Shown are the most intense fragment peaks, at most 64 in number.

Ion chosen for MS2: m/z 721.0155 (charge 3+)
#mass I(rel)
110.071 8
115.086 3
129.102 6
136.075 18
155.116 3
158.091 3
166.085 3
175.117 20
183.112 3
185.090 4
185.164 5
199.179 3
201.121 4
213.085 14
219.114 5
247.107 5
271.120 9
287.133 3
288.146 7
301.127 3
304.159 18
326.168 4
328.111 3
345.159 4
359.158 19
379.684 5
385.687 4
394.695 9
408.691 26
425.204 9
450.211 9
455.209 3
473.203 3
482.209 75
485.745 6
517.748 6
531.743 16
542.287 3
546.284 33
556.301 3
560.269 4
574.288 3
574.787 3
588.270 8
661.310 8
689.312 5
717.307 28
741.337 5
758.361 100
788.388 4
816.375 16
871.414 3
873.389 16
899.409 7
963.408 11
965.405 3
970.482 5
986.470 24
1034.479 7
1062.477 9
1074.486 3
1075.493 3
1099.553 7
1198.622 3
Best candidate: MRHYEVM(+15.99)VILDPDLEER
How sure: almost certain
Could also be: none
Formula: C93H149N25O30S2
Calculated mass: 2160.0344 Da
Matched intensity: 85%
Cleavages seen: 14 of 16
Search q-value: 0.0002
Source protein: Small ribosomal subunit protein bS6 (rpsF, Q9X8U2)
Residues: 1-17
Protein's organism: Streptomyces coelicolor
Stretches of unproven order: M1-R2, L14-E15
Fragment annotation:
110.071,Imm-H
136.075,Imm-Y
158.091,y1-NH3
175.117,y1
185.090,internal DP-CO
213.085,internal DP
219.114,internal VM(+15.99)-CO
247.107,internal VM(+15.99)
271.120,b2-NH3
287.133,y2-NH3
288.146,b2
301.127,internal HY
304.159,y2
326.168,internal LDP
328.111,internal DPD
359.158,b5^2
379.684,y6^2
408.691,b6^2
425.204,b3
455.209,internal PDLE
473.203,b7-H2O^2
482.209,b7^2
531.743,b8^2
546.284,y4
560.269,a4
588.270,b4
661.310,y5
689.312,a5
717.307,b5
741.337,y6-NH3
758.361,y6
816.375,b6
873.389,y7
899.409,b7-CH4SO
963.408,b7
986.470,y8
1034.479,a8
1062.477,b8
1099.553,y9
1198.622,y10

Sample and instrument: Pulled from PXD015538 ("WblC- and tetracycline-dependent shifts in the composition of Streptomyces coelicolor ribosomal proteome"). The sample analysed here came from Streptomyces coelicolor A3(2). Recorded for this sample: strain: A3(2); material: 70S ribosome fraction; genotype: wild type; treatment: untreated. Digested with trypsin. Fragment spectra were generated by HCD and measured on Q Exactive.